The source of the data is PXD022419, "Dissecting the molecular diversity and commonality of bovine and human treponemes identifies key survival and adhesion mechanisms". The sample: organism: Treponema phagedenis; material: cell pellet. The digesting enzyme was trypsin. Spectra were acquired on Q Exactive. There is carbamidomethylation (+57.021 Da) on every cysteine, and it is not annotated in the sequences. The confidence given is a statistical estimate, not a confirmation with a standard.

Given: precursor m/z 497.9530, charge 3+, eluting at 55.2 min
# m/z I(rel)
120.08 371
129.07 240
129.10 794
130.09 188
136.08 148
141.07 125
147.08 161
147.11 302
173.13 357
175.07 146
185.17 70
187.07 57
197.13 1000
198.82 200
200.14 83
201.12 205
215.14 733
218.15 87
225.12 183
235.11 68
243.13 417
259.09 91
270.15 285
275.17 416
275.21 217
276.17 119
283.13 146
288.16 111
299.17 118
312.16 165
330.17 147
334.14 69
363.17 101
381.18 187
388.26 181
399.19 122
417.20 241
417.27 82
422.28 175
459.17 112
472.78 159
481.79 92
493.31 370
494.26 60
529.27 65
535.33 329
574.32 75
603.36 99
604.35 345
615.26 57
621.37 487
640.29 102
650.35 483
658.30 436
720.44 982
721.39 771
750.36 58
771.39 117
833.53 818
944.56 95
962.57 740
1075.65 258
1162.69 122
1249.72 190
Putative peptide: ELSSLEIVQAFKK
Reliability: secure
Not ruled out: none
Modified residues: none
Theoretical neutral mass: 1490.8344 Da
Backbone bonds with an ion: 11 of 12
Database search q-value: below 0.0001
From protein: Glutamyl-tRNA(Gln) amidotransferase subunit A (gatA, A0A0B7GXQ5)
Residues: 19-31
Neutral mass: 1490.837 Da
Residues the ladder does not order: E1-L2
Assignments:
y6 720.44
y7 833.53
y1-H2O 129.10
y8 962.57
a2 215.14
y5 621.37
b2 243.13
imm(F) 120.08
y4 493.31
internal LS-CO 173.13
y5-NH3 604.35
y1 147.11
internal LSS-H2O 270.15
y9 1075.65
b4 417.20
y2 275.21
internal LS 201.12
y11 1249.72
y1-NH3 130.09
b2-H2O 225.12
y3 422.28
b3-H2O 312.16
internal SS-CO 147.08
y8-H2O 2+ 472.78
b3 330.17
internal SS 175.07
y10 1162.69
b4-H2O 399.19
internal FK 276.17
internal VQA 299.17
internal LSS 288.16
y8-H2O 944.56
y8 2+ 481.79
y7 2+ 417.27
Probable co-eluting peptide: AKAEEEIADFLGAK [z=3] - b2 200.14, y2 218.15, y3 275.17, y4 388.26, b5 529.27, y5 535.33, y6 650.35, b6 658.30, y7 721.39, b7 771.39